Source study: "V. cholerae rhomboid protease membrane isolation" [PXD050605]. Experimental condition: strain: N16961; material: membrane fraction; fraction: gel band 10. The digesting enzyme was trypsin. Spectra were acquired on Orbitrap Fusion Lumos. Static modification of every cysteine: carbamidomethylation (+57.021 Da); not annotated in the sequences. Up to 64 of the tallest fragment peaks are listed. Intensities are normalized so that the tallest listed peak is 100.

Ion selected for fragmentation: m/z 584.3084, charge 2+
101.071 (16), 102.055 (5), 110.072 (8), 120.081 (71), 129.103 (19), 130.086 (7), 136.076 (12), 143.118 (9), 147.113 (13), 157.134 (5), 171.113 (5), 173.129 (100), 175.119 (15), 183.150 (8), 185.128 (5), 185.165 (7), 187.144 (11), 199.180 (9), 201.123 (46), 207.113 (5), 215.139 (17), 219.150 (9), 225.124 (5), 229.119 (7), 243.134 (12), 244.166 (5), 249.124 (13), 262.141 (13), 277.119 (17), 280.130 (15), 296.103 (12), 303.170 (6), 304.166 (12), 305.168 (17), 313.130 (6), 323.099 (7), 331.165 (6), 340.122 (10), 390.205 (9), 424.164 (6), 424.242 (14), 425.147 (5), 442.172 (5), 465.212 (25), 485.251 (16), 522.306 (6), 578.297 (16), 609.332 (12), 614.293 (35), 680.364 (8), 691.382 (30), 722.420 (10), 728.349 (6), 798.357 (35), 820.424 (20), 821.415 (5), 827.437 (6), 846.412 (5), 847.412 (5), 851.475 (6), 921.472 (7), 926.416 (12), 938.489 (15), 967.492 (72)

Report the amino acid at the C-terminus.
K = lysine.

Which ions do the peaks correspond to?
| m/z | ion |
|---|---|
| 147.113 | y1 +K |
| 465.212 | y4 +CAS |
| 578.297 | y5 +I |
| 691.382 | y6 +L |
| 820.424 | y7 +E |
| 967.492 | y8 +F |
| 201.123 | b2 +TV |
| 129.103 | y1-H2O |
| 130.086 | y1-NH3 |
| 173.129 | a2 |
| 215.139 | internal EL-CO |
| 225.124 | internal EL-H2O |
| 243.134 | internal EL |
| 249.124 | internal FE-CO |
| 277.119 | internal FE |
| 390.205 | internal FEL |
| 102.055 | imm(E) |
| 120.081 | imm(F) |

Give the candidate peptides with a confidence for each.
TVFELICASK
Confidence in the match: 99%
Probable co-eluting peptide: DLSELSLYAR, 2+, precursor 583.81. Ions: y1 175.119, b2 229.119, y4 522.306, y5 609.332, y6 722.420, y8 938.489